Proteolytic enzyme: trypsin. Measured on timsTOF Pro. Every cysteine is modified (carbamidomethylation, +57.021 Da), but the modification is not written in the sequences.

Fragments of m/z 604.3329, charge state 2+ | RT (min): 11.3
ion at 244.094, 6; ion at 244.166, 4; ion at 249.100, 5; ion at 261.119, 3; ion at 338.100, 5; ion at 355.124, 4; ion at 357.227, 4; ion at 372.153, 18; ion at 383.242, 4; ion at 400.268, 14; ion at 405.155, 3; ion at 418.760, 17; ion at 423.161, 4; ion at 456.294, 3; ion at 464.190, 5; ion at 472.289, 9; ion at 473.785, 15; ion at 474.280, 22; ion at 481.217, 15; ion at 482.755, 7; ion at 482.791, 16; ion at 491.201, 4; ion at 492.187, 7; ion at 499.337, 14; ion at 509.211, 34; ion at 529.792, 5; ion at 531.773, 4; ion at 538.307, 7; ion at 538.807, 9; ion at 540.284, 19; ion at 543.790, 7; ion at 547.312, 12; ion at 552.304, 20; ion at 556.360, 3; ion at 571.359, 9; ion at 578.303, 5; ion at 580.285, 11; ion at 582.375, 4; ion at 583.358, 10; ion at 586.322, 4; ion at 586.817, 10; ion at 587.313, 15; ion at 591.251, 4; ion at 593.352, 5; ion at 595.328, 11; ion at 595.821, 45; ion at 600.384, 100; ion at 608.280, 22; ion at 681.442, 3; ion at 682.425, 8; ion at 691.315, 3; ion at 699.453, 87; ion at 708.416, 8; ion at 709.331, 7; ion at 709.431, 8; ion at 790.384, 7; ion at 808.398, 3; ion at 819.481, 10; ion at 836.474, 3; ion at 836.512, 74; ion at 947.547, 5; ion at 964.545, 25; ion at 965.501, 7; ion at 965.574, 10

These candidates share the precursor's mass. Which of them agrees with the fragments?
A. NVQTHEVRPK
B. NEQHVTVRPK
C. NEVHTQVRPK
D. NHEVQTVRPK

NEQHVTVRPK, option B.

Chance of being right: 99%
Matched peaks:
244.166	y2
400.268	y3
499.337	y4
600.384	y5
699.453	y6
836.512	y7
418.760	y7(2+)
482.791	y8(2+)
547.312	y9(2+)
244.094	b2
372.153	b3
509.211	b4
608.280	b5
709.331	b6
808.398	b7
482.755	b8(2+)
383.242	y3-17
582.375	y5-18
583.358	y5-17
681.442	y6-18
682.425	y6-17
819.481	y7-17
947.547	y8-17
473.785	y8-18(2+)
474.280	y8-17(2+)
538.307	y9-18(2+)
355.124	b3-17
491.201	b4-18
492.187	b4-17
591.251	b5-17
691.315	b6-18
790.384	b7-18
481.217	a4
580.285	a5
595.328	precursor-18(2+)
595.821	precursor-17(2+)
357.227	int(TVR)
456.294	int(VTVR)